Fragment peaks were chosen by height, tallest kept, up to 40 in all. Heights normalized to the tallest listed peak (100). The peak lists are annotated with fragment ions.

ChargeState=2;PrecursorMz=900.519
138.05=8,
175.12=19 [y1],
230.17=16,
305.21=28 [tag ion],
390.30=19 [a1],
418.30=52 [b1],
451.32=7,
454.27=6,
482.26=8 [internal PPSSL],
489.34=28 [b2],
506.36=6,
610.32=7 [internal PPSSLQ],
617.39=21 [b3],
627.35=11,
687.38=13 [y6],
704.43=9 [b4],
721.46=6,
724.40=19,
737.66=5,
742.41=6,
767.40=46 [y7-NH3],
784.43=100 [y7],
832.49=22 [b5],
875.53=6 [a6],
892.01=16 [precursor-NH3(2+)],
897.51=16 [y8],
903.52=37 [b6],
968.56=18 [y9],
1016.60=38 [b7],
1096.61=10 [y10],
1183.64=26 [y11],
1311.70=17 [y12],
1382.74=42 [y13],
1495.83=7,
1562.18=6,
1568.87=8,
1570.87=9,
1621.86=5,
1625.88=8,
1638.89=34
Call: (tmtpro)-LAQSQALPPSSLQR [very high, 99%]
Molecular formula: C72[13C]7H135N21[15N]2O24
Matched intensity: 78%
From protein: Nicastrin (Ncstn, P57716)
Residues: 415-428
Organism: Mus musculus
Order not fixed by the main ion series: P9-Q13

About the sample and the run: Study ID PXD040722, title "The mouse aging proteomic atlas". Organism: Mus musculus. Sample details: strain: C57BL/6J; genotype: wild type; mixed in run: ages 6, 15, 24 and 30 months. Digestion protease: trypsin. Instrument: Orbitrap Fusion Lumos.